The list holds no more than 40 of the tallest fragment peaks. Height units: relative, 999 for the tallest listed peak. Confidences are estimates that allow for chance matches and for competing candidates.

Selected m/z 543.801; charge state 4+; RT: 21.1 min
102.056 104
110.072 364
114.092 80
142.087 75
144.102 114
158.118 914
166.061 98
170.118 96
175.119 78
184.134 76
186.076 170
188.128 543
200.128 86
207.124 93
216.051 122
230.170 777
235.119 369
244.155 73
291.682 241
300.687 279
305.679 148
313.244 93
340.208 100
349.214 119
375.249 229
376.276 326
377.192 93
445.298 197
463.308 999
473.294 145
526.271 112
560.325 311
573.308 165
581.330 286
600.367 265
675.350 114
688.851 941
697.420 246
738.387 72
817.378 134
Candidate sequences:
1) [+229.1629]-DK[+100.0160]EDSK[+229.1629]DVPHSK[+229.1629] 85%
2) anything else 15%
PTMs: a TMT 6/10/11-plex tag on the N-terminus, succinylation on K2, a TMT 6/10/11-plex tag on K6 and a TMT 6/10/11-plex tag on K12; Share of listed intensity explained: 65%; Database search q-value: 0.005; Source protein: Triadin (Trdn, E9Q9K5)
What each peak is:
102.056 104 immonium E
110.072 364 immonium H
114.092 80 unassigned
142.087 75 unassigned
144.102 114 unassigned
158.118 914 unassigned
166.061 98 unassigned
170.118 96 unassigned
175.119 78 unassigned
184.134 76 unassigned
186.076 170 unassigned
188.128 543 unassigned
200.128 86 unassigned
207.124 93 internal PH-CO
216.051 122 unassigned
230.170 777 intact tag
235.119 369 internal PH
244.155 73 unassigned
291.682 241 y3-H2O 2+
300.687 279 y3 2+
305.679 148 unassigned
313.244 93 unassigned
340.208 100 y4-H2O 2+
349.214 119 y4 2+
375.249 229 unassigned
376.276 326 y1
377.192 93 unassigned
445.298 197 y2-H2O
463.308 999 y2
473.294 145 internal K[+229.1629]D
526.271 112 unassigned
560.325 311 internal DSK[+229.1629]
573.308 165 b2
581.330 286 unassigned
600.367 265 y3
675.350 114 internal DSK[+229.1629]D
688.851 941 b7 2+
697.420 246 y4
738.387 72 b8 2+
817.378 134 b4

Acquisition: Sample organism: Mus musculus. The sample: strain: C57BL/6 background; material: tibialis anterior muscle; health: mixed: healthy and Duchenne muscular dystrophy models; time: 80 weeks of age; multiplexed genotypes: wild type, mdx, mdx52 (3 mice each); fraction: IEF fraction 48. Protein cleavage by trypsin. The fragmentation method was HCD, and the measurements were made on Q Exactive.